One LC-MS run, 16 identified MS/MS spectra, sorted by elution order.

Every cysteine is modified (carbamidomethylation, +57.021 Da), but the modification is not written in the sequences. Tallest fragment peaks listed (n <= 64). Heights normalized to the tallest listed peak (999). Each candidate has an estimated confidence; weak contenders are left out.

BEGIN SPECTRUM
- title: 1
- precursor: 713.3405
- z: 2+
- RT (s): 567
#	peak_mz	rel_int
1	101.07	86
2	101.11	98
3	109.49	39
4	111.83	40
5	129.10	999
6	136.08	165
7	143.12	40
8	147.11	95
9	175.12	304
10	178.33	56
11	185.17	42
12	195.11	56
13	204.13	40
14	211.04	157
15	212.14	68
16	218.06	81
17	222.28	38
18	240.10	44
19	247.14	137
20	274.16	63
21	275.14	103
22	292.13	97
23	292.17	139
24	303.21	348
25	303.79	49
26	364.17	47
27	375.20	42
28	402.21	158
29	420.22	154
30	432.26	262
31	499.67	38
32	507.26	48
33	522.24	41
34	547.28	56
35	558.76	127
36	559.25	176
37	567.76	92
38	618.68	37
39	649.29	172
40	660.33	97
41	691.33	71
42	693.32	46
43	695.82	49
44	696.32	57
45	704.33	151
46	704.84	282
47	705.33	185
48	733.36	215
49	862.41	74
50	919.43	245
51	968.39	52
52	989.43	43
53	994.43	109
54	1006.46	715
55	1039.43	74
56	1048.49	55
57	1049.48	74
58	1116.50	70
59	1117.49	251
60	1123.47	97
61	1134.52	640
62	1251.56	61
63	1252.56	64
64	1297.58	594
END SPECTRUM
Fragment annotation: 175.12 y1, 303.21 y2, 432.26 y3, 547.28 y4, 733.36 y5, 862.41 y6, 919.43 y7, 1006.46 y8, 1134.52 y9, 567.76 y9^2, 1297.58 y10, 649.29 y10^2, 292.17 b2, 420.22 b3, 507.26 b4, 693.32 b6, 994.43 b8, 1123.47 b9, 1251.56 b10, 989.43 y8-17, 1116.50 y9-18, 1117.49 y9-17, 558.76 y9-18^2, 559.25 y9-17^2, 274.16 b2-18, 275.14 b2-17, 402.21 b3-18, 101.11 a1, 704.33 p-18^2, 292.13 internal-YQ, 101.07 imm Q, 136.08 imm Y, 1252.56 b10 13C
Leading candidate: KYQSGEWDEKR
Chance of being right: 0.99

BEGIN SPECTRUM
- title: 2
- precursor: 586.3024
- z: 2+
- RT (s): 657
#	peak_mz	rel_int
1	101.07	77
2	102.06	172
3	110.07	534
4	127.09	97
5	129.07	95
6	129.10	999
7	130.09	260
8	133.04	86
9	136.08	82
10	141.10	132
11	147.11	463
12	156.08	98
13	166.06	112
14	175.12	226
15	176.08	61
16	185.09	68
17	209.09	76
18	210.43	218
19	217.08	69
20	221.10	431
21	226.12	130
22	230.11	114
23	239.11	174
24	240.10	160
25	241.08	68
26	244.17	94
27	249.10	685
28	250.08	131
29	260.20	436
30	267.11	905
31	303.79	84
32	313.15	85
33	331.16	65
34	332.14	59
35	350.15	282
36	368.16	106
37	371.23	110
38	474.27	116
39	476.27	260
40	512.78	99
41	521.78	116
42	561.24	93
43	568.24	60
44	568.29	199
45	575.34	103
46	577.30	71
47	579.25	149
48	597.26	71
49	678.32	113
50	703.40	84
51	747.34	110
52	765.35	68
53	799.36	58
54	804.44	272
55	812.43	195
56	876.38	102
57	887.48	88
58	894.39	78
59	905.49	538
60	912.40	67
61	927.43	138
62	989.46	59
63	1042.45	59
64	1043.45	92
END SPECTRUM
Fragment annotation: 147.11 y1, 260.20 y2, 476.27 y4, 575.34 y5, 703.40 y6, 804.44 y7, 905.49 y8, 521.78 y9^2, 267.11 b2, 368.16 b3, 597.26 b5, 912.40 b8, 129.10 y1-18, 130.09 y1-17, 371.23 y3-18, 887.48 y8-18, 512.78 y9-18^2, 249.10 b2-18, 350.15 b3-18, 579.25 b5-18, 678.32 b6-18, 765.35 b7-18, 894.39 b8-18, 102.06 a1, 239.11 a2, 577.30 p-18^2, 217.08 internal-SE, 230.11 internal-TQ, 313.15 internal-TTQ-18, 331.16 internal-TTQ, 101.07 imm Q, 110.07 imm H
Leading candidate: EHTTQVSELK
Chance of being right: 0.99

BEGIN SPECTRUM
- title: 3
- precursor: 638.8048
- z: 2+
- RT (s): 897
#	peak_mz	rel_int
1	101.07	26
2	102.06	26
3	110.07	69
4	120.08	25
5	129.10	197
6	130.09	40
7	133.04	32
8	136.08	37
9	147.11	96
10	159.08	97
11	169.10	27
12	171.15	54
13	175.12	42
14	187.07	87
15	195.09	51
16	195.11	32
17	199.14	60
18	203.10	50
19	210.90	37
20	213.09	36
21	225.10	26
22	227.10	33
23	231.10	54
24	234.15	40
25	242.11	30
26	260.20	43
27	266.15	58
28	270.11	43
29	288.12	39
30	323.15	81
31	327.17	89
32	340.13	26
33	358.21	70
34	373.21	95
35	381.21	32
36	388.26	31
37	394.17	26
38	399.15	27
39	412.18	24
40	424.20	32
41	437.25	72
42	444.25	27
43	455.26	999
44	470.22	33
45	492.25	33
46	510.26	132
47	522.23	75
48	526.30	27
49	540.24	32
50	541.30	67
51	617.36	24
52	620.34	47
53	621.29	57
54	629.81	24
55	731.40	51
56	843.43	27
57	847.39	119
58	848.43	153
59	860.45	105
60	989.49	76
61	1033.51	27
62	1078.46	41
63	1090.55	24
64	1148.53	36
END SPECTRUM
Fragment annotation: 147.11 y1, 260.20 y2, 388.26 y3, 617.36 y5, 731.40 y6, 860.45 y7, 989.49 y8, 1090.55 y9, 187.07 b2, 288.12 b3, 129.10 y1-18, 130.09 y1-17, 843.43 y7-17, 270.11 b3-18, 399.15 b4-18, 159.08 a2, 101.07 imm Q, 102.06 imm E
Leading candidate: DATEENTQQLK
Chance of being right: 0.99

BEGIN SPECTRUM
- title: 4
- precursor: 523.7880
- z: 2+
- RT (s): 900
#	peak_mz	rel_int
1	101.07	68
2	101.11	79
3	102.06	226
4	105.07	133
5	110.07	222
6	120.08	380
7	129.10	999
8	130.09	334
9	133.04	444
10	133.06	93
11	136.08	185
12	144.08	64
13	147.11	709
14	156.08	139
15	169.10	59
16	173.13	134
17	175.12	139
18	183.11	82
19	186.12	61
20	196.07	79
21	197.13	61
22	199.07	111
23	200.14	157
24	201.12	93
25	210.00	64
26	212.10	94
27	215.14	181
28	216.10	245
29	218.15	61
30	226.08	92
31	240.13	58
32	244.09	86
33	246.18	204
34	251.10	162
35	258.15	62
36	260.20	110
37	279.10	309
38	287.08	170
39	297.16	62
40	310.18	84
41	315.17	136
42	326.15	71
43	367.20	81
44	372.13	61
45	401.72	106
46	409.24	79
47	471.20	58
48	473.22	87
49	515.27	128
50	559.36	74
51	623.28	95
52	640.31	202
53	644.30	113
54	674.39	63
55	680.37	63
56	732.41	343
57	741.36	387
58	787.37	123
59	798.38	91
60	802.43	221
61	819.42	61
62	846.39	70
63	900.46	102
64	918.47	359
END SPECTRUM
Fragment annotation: 147.11 y1, 260.20 y2, 732.41 y6, 918.47 y8, 186.12 b2, 315.17 b3, 640.31 b6, 787.37 b7, 900.46 b8, 129.10 y1-18, 130.09 y1-17, 169.10 b2-17, 297.16 b3-18, 623.28 b6-17, 101.11 a1, 515.27 p-17^2, 326.15 internal-PNN, 473.22 internal-PNNF, 102.06 imm E, 120.08 imm F
Leading candidate: KGEPNNFLK
Chance of being right: 0.99

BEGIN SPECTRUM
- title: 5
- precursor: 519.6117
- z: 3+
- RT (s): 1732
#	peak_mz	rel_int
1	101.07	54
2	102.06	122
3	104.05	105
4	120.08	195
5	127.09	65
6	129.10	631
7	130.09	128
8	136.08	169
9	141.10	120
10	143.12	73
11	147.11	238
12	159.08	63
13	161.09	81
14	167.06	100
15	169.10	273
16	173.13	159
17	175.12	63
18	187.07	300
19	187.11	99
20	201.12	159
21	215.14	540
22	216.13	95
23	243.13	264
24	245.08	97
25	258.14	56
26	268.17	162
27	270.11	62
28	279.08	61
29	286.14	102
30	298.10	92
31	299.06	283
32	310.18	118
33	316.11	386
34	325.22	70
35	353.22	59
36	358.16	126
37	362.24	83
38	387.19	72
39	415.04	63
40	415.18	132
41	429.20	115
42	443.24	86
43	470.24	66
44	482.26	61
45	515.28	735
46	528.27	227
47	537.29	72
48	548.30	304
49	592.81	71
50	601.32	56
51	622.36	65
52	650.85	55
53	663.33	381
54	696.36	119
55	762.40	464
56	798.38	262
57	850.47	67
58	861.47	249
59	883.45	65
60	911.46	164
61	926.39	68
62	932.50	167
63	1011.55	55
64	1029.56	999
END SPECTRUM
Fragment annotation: 147.11 y1, 362.24 y3, 548.30 y5, 663.33 y6, 762.40 y7, 861.47 y8, 932.50 y9, 1029.56 y10, 515.28 y10^2, 243.13 b2, 358.16 b3, 429.20 b4, 528.27 b5, 696.36 b7, 129.10 y1-18, 130.09 y1-17, 1011.55 y10-18, 215.14 a2, 141.10 internal-PA-28, 159.08 internal-DA-28, 169.10 internal-PA, 187.07 internal-DA, 216.13 internal-SK, 245.08 internal-ED, 268.17 internal-AVP, 286.14 internal-DAV, 298.10 internal-EDA-18, 316.11 internal-EDA, 415.18 internal-EDAV, 482.26 internal-PAVVD, 102.06 imm E
Leading candidate: IEDAVPAVVDGESKK
Chance of being right: 0.99

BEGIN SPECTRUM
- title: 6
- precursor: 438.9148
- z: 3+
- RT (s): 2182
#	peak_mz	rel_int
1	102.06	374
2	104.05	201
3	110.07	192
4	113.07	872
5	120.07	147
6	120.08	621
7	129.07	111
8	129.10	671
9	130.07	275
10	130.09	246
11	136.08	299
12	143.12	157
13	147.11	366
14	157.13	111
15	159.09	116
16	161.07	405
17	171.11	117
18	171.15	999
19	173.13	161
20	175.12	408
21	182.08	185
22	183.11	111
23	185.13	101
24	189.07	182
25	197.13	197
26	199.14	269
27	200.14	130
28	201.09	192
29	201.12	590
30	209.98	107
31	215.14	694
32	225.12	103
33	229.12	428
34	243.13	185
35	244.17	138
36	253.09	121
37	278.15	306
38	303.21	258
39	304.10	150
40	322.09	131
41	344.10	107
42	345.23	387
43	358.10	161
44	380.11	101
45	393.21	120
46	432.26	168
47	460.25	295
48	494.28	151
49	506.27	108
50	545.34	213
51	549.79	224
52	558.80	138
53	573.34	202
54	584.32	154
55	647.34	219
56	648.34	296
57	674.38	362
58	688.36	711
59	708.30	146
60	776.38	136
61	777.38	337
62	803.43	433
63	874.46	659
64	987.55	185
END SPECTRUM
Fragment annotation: 175.12 y1, 303.21 y2, 432.26 y3, 545.34 y4, 674.38 y5, 803.43 y6, 874.46 y7, 987.55 y8, 494.28 y8^2, 558.80 y9^2, 199.14 b2, 393.21 y6-18^2, 549.79 y9-18^2, 171.15 a2, 102.06 imm E
Leading candidate: VVELAEELEKR
Chance of being right: 0.99

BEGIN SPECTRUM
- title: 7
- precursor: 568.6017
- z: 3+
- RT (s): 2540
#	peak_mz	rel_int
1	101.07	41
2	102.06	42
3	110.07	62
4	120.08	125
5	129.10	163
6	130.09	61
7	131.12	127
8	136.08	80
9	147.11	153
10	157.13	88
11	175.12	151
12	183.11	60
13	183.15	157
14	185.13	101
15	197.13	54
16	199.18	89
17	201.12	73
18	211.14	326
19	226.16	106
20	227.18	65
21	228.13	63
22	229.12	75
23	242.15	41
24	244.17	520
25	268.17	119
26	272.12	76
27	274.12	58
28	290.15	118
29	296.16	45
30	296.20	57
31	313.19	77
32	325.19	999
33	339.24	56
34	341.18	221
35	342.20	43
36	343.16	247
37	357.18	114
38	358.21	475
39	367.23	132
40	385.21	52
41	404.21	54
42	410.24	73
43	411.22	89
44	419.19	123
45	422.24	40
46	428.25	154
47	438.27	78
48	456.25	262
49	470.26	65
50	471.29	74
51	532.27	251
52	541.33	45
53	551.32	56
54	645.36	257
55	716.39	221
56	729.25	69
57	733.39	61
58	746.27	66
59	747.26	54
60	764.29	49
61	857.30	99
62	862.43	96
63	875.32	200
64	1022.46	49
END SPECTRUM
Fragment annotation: 175.12 y1, 290.15 y2, 419.19 y3, 532.27 y4, 645.36 y5, 716.39 y6, 747.26 b6, 875.32 b7, 470.26 y8-18^2, 729.25 b6-18, 857.30 b7-18, 102.06 a1, 313.19 internal-QIA, 357.18 internal-DQI, 101.07 imm Q, 110.07 imm H, 136.08 imm Y
Leading candidate: EYDHSDQIALLEDR
Chance of being right: 0.99

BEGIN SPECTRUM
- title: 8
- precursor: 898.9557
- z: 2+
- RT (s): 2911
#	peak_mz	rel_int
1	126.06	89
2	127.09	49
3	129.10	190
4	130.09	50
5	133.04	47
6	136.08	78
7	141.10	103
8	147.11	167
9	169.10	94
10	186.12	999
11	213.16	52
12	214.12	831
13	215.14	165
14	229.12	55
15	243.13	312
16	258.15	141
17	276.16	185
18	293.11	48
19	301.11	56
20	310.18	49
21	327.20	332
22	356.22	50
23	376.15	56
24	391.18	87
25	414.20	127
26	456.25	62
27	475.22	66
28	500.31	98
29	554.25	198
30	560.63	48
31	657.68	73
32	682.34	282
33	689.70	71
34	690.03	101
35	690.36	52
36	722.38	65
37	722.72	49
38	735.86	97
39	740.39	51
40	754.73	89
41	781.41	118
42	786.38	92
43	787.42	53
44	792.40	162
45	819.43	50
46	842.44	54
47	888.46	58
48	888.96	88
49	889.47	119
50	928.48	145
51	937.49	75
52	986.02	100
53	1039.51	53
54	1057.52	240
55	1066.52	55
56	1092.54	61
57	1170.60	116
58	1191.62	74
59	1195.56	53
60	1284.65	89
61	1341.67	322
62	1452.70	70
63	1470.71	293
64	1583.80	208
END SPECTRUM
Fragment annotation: 147.11 y1, 276.16 y2, 391.18 y3, 554.25 y4, 682.34 y5, 781.41 y6, 928.48 y7, 1057.52 y8, 1170.60 y9, 1284.65 y10, 1341.67 y11, 1470.71 y12, 735.86 y12^2, 1583.80 y13, 792.40 y13^2, 214.12 b2, 327.20 b3, 456.25 b4, 740.39 b7, 129.10 y1-18, 130.09 y1-17, 258.15 y2-18, 1039.51 y8-18, 1452.70 y12-18, 310.18 b3-17, 722.38 b7-18, 186.12 a2, 213.16 internal-VL, 215.14 internal-LE-28, 243.13 internal-LE, 301.11 internal-EGN, 414.20 internal-LEGN, 136.08 imm Y
Leading candidate: NVLEGNIEFVKYDEK
Chance of being right: 0.99

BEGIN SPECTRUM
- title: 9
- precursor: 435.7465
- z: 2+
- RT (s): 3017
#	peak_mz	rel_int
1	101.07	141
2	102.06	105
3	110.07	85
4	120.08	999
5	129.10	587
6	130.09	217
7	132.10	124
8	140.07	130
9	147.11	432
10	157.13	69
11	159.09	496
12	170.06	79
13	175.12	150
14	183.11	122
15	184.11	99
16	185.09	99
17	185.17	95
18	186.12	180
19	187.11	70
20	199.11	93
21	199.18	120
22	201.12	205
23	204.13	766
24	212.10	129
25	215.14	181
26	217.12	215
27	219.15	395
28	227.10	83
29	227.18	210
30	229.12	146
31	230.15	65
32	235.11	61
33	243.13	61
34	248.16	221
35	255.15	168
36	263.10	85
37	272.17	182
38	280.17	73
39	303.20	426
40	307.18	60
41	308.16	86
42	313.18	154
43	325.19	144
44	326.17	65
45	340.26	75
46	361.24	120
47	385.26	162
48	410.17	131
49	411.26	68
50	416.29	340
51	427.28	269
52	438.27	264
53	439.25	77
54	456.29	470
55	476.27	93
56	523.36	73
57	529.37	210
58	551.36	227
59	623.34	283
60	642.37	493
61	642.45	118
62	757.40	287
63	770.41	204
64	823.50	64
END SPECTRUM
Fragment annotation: 175.12 y1, 272.17 y2, 385.26 y3, 456.29 y4, 642.37 y5, 757.40 y6, 229.12 b2, 255.15 y2-17, 313.18 y5-17^2, 201.12 a2, 159.09 imm W
Leading candidate: LDWALPR
Chance of being right: 0.99

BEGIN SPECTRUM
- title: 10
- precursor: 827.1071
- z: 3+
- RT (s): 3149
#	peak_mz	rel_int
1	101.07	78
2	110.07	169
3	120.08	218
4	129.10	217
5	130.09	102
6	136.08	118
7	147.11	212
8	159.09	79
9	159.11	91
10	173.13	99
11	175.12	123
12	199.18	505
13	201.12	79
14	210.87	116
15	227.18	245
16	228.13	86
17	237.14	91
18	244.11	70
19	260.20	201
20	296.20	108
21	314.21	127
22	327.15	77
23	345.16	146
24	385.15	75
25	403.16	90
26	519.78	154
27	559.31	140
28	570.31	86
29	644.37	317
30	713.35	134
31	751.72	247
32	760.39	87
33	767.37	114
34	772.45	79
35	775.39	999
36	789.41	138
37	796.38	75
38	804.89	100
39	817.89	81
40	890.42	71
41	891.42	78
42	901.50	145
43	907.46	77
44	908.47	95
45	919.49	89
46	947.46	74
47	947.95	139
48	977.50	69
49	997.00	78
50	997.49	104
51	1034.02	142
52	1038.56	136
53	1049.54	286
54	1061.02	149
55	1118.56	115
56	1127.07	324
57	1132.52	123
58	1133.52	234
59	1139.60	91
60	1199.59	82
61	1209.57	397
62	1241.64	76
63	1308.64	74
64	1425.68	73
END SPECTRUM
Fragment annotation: 147.11 y1, 260.20 y2, 772.45 y7, 901.50 y8, 1038.56 y9, 519.78 y9^2, 1139.60 y10, 570.31 y10^2, 919.49 y16^2, 1034.02 y18^2, 1127.07 y20^2, 751.72 y20^3, 227.18 b2, 314.21 b3, 1241.64 b11, 947.46 b17^2, 997.00 b18^2, 1061.02 b19^2, 129.10 y1-18, 130.09 y1-17, 789.41 y14-18^2, 1118.56 y20-17^2, 296.20 b3-18, 199.18 a2, 101.07 imm Q, 110.07 imm H, 947.95 b17^2 13C
Leading candidate: IISVNDKNLEDVTHEDAVQVLK
Chance of being right: 0.99

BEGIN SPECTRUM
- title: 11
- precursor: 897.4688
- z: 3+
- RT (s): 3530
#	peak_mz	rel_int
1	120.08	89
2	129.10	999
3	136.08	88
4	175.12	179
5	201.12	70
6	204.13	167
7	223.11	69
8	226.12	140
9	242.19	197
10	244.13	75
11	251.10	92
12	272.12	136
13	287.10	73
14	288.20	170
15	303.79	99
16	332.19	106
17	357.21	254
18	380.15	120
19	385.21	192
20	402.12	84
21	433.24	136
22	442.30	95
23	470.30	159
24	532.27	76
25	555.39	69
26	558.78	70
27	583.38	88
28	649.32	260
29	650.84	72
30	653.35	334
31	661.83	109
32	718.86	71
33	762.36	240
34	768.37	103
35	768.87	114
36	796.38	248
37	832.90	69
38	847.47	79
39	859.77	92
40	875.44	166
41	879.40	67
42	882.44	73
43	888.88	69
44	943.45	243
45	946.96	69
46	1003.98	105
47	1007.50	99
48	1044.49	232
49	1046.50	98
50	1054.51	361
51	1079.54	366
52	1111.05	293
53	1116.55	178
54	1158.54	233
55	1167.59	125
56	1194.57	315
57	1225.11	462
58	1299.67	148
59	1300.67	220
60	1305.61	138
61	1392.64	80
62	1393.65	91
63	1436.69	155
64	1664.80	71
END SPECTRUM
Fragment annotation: 175.12 y1, 288.20 y2, 532.27 y4, 762.36 y6, 875.44 y7, 1079.54 y9, 1194.57 y10, 661.83 y11^2, 1436.69 y12, 718.86 y12^2, 1664.80 y14, 832.90 y14^2, 882.44 y15^2, 946.96 y16^2, 1003.98 y17^2, 1054.51 y18^2, 1111.05 y19^2, 1167.59 y20^2, 1225.11 y21^2, 859.77 y22^3, 242.19 b2, 357.21 b3, 470.30 b4, 583.38 b5, 442.30 a4, 555.39 a5, 244.13 internal-KD, 120.08 imm F
Leading candidate: LKDIITNEVDLNKDGFLTEDEIR
Chance of being right: 0.99

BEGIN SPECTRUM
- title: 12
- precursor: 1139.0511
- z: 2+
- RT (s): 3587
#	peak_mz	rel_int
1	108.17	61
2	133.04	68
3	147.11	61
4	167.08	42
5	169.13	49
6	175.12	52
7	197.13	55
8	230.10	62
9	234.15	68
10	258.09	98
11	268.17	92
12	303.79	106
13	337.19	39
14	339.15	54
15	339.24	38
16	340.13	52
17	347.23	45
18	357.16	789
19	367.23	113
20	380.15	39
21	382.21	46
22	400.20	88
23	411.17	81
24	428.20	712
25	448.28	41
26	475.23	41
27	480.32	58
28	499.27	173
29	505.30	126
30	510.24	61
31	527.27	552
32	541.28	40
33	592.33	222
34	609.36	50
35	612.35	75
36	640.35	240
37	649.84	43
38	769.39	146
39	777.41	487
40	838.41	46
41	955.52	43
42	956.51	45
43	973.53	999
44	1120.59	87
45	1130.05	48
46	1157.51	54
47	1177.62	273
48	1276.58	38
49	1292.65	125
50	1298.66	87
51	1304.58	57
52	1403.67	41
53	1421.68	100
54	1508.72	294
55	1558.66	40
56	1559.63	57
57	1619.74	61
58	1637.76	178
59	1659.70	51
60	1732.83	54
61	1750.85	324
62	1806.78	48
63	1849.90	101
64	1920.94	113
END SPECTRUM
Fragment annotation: 147.11 y1, 234.15 y2, 347.23 y3, 448.28 y4, 505.30 y5, 592.33 y6, 777.41 y8, 973.53 y10, 1120.59 y11, 1177.62 y12, 1292.65 y13, 1421.68 y14, 1508.72 y15, 1637.76 y16, 1750.85 y17, 1920.94 y19, 258.09 b2, 357.16 b3, 428.20 b4, 527.27 b5, 640.35 b6, 769.39 b7, 1157.51 b11, 1304.58 b12, 955.52 y10-18, 1403.67 y14-18, 1619.74 y16-18, 1732.83 y17-18, 339.15 b3-18, 838.41 b8-18, 133.04 a1, 230.10 a2, 400.20 a4, 499.27 a5, 612.35 a6, 1276.58 a12, 1130.05 p-18^2, 169.13 internal-PV-28, 197.13 internal-PV, 268.17 internal-PVA, 367.23 internal-PVAV, 382.21 internal-PVGQ, 480.32 internal-PVAVL, 609.36 internal-PVAVLE, 956.51 y10-18 13C
Leading candidate: CPVAVLESEDGFPVGQSGTLSK
Chance of being right: 0.90

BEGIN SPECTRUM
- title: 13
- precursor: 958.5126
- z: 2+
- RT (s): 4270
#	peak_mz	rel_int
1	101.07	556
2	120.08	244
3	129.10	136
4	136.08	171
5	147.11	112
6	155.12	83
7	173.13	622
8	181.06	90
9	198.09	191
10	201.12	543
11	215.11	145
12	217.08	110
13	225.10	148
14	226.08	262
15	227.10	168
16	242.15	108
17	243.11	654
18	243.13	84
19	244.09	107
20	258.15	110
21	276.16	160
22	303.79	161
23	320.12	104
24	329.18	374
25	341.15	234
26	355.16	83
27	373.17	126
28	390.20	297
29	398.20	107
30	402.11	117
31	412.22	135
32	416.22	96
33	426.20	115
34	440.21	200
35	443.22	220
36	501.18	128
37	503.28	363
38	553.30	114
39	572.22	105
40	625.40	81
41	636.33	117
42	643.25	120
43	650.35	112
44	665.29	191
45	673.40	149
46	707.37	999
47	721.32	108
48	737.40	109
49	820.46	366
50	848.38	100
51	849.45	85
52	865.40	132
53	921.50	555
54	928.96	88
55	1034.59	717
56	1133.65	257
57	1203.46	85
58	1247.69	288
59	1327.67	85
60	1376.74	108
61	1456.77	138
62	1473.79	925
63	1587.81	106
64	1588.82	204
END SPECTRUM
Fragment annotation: 147.11 y1, 276.16 y2, 390.20 y3, 503.28 y4, 650.35 y5, 707.37 y6, 820.46 y7, 921.50 y8, 1034.59 y9, 1133.65 y10, 1247.69 y11, 1376.74 y12, 1473.79 y13, 737.40 y13^2, 201.12 b2, 329.18 b3, 443.22 b4, 129.10 y1-18, 258.15 y2-18, 373.17 y3-17, 1456.77 y13-17, 849.45 y15-18^2, 426.20 b4-17, 865.40 b8-17, 173.13 a2, 215.11 internal-QN-28, 226.08 internal-EN-18, 227.10 internal-PE, 242.15 internal-IQ, 243.11 internal-QN, 244.09 internal-EN, 341.15 internal-NPE, 440.21 internal-PENV, 553.30 internal-PENVL, 101.07 imm Q, 120.08 imm F
Leading candidate: SIQNPENVLTIGFLNEK
Chance of being right: 0.99

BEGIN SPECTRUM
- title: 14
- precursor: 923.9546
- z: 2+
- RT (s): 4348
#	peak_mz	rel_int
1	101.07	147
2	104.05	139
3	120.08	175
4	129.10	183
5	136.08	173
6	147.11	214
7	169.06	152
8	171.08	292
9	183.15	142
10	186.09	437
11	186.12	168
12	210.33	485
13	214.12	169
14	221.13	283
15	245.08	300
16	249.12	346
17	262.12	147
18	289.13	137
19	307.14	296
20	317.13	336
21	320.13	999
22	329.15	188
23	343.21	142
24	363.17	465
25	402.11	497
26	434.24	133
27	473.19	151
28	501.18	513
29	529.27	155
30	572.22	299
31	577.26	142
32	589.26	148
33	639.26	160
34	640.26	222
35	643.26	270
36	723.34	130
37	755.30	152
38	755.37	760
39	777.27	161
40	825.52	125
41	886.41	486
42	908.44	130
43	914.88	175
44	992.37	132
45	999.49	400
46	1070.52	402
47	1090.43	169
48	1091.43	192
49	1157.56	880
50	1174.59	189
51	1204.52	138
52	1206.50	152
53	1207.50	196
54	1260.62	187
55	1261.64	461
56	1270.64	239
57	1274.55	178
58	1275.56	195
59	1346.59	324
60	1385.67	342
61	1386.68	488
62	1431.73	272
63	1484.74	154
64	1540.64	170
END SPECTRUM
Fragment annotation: 343.21 y3, 529.27 y5, 755.37 y7, 886.41 y8, 999.49 y9, 1070.52 y10, 1157.56 y11, 1270.64 y12, 1385.67 y13, 1484.74 y14, 249.12 b2, 363.17 b3, 577.26 b5, 221.13 a2, 329.15 internal-NVD, 104.05 imm M, 120.08 imm F, 1386.68 y13 13C
Leading candidate: TFNVDISALMPEGEAPR
Chance of being right: 0.99

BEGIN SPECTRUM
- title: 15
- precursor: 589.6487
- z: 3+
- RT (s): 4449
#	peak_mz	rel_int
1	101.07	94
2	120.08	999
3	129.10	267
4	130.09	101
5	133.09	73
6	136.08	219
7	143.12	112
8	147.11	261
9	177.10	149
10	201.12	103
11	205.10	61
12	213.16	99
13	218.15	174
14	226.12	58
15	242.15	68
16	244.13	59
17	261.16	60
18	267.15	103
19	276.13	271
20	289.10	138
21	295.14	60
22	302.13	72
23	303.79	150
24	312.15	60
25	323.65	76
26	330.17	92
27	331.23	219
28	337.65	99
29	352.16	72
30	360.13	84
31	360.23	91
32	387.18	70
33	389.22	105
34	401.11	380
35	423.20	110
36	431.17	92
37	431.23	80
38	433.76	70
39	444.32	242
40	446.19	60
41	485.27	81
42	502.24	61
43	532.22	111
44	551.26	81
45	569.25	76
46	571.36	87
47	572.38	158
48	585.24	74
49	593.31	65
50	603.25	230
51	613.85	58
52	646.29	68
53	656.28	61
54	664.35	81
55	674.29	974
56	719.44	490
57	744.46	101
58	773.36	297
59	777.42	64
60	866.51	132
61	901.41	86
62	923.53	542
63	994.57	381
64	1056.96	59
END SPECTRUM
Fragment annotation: 147.11 y1, 218.15 y2, 331.23 y3, 444.32 y4, 572.38 y5, 719.44 y6, 360.23 y6^2, 866.51 y7, 433.76 y7^2, 923.53 y8, 994.57 y9, 244.13 b2, 532.22 b5, 603.25 b6, 302.13 b6^2, 674.29 b7, 337.65 b7^2, 773.36 b8, 387.18 b8^2, 901.41 b10, 129.10 y1-18, 130.09 y1-17, 201.12 y2-17, 226.12 b2-18, 585.24 b6-18, 656.28 b7-18, 646.29 a7, 177.10 internal-GF-28, 205.10 internal-GF, 242.15 internal-QI, 267.15 internal-FF-28, 276.13 internal-FQ, 289.10 internal-CGA, 295.14 internal-FF, 352.16 internal-GFF, 360.13 internal-CGAA, 389.22 internal-FQI, 423.20 internal-FFQ, 101.07 imm Q, 120.08 imm F
Leading candidate: DKCGAAAVAGFFQILAK
Chance of being right: 0.99

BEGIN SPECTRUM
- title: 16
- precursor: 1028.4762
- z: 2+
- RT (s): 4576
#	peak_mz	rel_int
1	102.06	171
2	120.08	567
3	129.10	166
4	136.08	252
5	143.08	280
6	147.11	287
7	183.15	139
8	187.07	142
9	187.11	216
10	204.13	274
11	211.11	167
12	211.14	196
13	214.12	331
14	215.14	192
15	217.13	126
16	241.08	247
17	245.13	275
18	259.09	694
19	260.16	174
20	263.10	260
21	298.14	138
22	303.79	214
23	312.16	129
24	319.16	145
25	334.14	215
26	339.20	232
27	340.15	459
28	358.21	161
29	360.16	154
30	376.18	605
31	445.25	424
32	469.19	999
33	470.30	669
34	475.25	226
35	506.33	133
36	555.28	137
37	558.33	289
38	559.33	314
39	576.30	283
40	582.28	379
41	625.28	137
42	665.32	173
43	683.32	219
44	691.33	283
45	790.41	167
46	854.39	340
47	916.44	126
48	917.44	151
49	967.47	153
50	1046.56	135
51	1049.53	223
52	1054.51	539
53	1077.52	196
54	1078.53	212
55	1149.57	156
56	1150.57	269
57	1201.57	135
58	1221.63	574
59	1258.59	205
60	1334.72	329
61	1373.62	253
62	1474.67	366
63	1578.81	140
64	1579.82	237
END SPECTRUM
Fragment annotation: 147.11 y1, 204.13 y2, 319.16 y3, 376.18 y4, 475.25 y5, 576.30 y6, 691.33 y7, 854.39 y8, 967.47 y9, 1054.51 y10, 1201.57 y11, 1258.59 y12, 1373.62 y13, 1474.67 y14, 211.11 b2, 340.15 b3, 469.19 b4, 582.28 b5, 683.32 b6, 129.10 y1-18, 187.11 y2-17, 665.32 b6-18, 312.16 a3, 215.14 internal-IT, 241.08 internal-EE-18, 259.09 internal-EE, 102.06 imm E, 120.08 imm F, 136.08 imm Y
Leading candidate: [-17.0265]-QVEEITDGFSLYDTVGDGK
Chance of being right: 0.99

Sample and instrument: Sample from Actinia fragacea. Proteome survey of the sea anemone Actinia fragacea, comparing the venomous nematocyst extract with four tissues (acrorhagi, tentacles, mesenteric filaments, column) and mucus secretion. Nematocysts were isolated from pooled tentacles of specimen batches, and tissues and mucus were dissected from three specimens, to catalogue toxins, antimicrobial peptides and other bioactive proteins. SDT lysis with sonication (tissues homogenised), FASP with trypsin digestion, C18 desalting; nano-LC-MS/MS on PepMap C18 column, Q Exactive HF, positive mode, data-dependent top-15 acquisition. Sample conditions: extract: SDT buffer protein extract, trypsin digest. Digestion was done with trypsin. Acquisition: HCD on Q Exactive HF.